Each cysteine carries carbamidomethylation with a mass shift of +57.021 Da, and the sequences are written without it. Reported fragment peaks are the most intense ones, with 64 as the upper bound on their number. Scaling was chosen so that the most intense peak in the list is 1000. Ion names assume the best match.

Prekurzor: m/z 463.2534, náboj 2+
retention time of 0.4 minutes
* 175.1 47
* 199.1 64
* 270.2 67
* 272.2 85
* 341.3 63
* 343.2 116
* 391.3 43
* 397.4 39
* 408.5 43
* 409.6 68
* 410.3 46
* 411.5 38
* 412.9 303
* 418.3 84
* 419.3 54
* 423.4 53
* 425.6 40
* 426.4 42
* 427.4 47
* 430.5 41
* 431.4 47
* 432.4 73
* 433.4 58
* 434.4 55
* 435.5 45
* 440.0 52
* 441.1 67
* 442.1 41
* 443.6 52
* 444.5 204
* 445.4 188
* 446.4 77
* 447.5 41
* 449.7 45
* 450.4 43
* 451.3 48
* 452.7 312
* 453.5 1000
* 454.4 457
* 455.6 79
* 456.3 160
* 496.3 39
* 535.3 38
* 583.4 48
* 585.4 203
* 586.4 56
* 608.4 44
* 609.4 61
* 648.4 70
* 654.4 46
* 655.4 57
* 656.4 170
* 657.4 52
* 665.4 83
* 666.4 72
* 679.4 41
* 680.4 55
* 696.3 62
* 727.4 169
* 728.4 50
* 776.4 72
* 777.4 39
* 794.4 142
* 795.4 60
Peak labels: 175.1 -> y1; 199.1 -> b2; 270.2 -> b3; 272.2 -> y2; 341.3 -> b4; 343.2 -> y3; 412.9 -> y8++; 456.3 -> y4; 583.4 -> b6; 585.4 -> y5; 586.4 -> y5 M+1; 654.4 -> b7; 656.4 -> y6; 657.4 -> y6 M+1; 727.4 -> y7; 728.4 -> y7 M+1
Candidate sequences:
- TPAAEIAPR (firm, 99%)
Mods: none
Chemical formula: C40H68N12O13
Monoisotopic mass: 924.5029 Da
Matched intensity: 27%
Backbone bonds with an ion: 8 of 8
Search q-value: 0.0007
Precursor neutral mass: 924.492 Da
Residues whose order the peaks leave open: none

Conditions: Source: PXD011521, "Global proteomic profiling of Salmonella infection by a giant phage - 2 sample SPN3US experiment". The study profiles the proteome of Salmonella enterica serovar Typhimurium cells infected with the giant phage SPN3US. It compares them with an uninfected culture at 20 minutes post infection. Each sample's gel lane was cut into six slices that were analysed separately. Proteins were proteolysed with trypsin. The mass spectrometer used for acquisition was LTQ Orbitrap Velos. Fragment masses are of low resolution, good to about 0.5 m/z.